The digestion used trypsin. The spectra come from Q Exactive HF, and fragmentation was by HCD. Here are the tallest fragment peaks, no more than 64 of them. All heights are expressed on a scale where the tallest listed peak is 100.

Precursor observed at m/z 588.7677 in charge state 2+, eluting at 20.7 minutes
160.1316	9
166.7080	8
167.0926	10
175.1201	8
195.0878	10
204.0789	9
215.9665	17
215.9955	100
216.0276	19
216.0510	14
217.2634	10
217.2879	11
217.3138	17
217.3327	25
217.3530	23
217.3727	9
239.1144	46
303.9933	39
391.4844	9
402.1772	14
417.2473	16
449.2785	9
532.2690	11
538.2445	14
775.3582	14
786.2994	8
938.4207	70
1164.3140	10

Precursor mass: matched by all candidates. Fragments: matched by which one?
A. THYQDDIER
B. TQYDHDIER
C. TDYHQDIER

Option A: THYQDDIER. Compare the matched b and y ions: 8 for A, 4 for B and 4 for C.

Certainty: very high, 99%
Peak assignments: 938.4207 -> y7, 239.1144 -> b2, 417.2473 -> y3, 775.3582 -> y6, 538.2445 -> y8²⁺, 402.1772 -> b3, 532.2690 -> y4, 175.1201 -> y1